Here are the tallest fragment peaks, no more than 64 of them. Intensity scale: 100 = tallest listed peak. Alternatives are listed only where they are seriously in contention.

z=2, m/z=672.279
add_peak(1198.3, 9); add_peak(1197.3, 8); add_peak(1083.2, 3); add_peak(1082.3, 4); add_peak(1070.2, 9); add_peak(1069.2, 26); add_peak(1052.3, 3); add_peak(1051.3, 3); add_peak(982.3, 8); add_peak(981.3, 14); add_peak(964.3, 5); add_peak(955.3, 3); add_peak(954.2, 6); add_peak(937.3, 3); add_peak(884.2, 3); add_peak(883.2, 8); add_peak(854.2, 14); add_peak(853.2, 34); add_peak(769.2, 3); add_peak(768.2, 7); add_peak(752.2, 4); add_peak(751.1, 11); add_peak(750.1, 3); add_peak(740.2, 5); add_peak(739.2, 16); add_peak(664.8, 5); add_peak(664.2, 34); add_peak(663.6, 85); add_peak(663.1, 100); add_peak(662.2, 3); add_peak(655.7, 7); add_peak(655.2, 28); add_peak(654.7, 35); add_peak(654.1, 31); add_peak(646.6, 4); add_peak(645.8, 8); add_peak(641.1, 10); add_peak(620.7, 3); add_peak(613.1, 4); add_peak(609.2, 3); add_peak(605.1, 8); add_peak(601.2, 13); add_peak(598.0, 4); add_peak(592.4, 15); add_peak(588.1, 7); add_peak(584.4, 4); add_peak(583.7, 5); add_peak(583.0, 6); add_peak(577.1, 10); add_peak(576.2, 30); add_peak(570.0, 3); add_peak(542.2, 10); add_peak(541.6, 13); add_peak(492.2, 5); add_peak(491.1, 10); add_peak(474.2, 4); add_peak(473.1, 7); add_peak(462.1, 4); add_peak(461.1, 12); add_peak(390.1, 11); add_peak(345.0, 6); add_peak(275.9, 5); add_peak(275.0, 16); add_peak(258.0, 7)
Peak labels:
* 275.0 = y(2) +QK
* 390.1 = y(3) +D
* 461.1 = y(4) +A
* 576.2 = y(5) +D
* 739.2 = y(6) +Y
* 853.2 = y(7) +N
* 981.3 = y(8) +Q
* 1082.3 = y(9) +T
* 541.6 = y(9)^2
* 592.4 = y(10)^2 +T
* 620.7 = y(11)^2 +G
* 491.1 = b(5)
* 605.1 = b(6) +N
* 768.2 = b(7) +Y
* 883.2 = b(8) +D
* 954.2 = b(9) +A
* 1069.2 = b(10) +D
* 1197.3 = b(11) +Q
* 258.0 = y(2)-NH3
* 964.3 = y(8)-NH3
* 345.0 = b(4)-H2O
* 473.1 = b(5)-H2O
* 588.1 = b(6)-NH3
* 750.1 = b(7)-H2O
* 937.3 = b(9)-NH3
* 1051.3 = b(10)-H2O
* 1052.3 = b(10)-NH3
* 663.1 = parent-H2O^2
* 462.1 = y(4) iso1
* 577.1 = y(5) iso1
* 769.2 = b(7) iso1
* 854.2 = y(7) iso1
* 884.2 = b(8) iso1
* 955.3 = b(9) iso1
* 982.3 = y(8) iso1
* 1070.2 = b(10) iso1
Top hit: CGTTQNYDADQK
Confidence: 99%
Runners-up: -
Mods: none | Molecular formula: C53H82N16O23S | Explained intensity: 56% | Cleavages seen: 11 of 11 | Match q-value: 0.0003 | Protein: Fibronectin (FN1, P02751) | Location: 446-457 | Protein's organism: Homo sapiens | Measured neutral mass: 1342.543 Da | Residues whose order the peaks leave open: none

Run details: The sample was prepared from Homo sapiens. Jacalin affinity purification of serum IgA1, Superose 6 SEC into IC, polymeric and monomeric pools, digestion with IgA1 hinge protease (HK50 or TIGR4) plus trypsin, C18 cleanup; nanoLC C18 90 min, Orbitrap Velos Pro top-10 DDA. The peptides come from proteins digested with trypsin. Source instrument: LTQ Orbitrap Velos. Expect fragment mass errors of up to 0.5 m/z.